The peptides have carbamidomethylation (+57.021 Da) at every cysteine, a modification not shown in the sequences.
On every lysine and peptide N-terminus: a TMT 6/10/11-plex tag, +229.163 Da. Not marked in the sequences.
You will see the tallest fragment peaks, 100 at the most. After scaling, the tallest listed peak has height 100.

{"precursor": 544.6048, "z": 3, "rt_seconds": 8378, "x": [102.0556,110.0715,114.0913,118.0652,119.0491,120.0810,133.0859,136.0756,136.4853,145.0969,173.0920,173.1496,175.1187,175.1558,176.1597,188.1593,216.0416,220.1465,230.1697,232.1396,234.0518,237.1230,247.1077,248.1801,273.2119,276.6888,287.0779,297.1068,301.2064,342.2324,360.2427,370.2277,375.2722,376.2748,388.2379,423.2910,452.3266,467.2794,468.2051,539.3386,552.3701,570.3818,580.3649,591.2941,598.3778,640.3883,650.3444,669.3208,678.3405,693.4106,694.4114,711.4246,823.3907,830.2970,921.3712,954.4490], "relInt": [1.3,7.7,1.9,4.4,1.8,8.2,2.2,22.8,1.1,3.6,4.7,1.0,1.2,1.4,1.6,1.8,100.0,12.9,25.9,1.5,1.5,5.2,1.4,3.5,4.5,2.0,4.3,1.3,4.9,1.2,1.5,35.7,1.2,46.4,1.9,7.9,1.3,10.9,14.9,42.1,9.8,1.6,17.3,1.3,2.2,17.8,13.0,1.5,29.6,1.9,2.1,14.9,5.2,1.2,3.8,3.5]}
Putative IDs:
- AS[Phospho]PLY[Phospho]ATYK (prob. 99%)
Modified residues: phosphorylation on S2 and phosphorylation on Y5
Calculated mass: 1630.7815 Da
Precursor mass error: +6.8 ppm
Intensity explained: 80%
Cleavages seen: 7 of 8
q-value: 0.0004
Protein: Brain-enriched guanylate kinase-associated protein (Begain, Q68EF6)
Organism: Mus musculus
Measured neutral mass: 1630.793 Da
Fragment annotation:
376.2748: y1
539.3386: y2
640.3883: y3
711.4246: y4
954.4490: y5
301.2064: b1
468.2051: b2
678.3405: b4
921.3712: b5
693.4106: y4-18
370.2277: b2-98
467.2794: b3-98
580.3649: b4-98
823.3907: b5-98
273.2119: a1
650.3444: a4
145.0969: internal AT-28
173.0920: internal AT
136.0756: imm(Y)
216.0416: imm(Y(ph))
230.1697: whole tag

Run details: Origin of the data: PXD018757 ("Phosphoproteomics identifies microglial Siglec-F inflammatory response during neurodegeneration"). The biological source of the sample is Mus musculus. The peptides come from proteins digested with trypsin. Fragmentation used: HCD.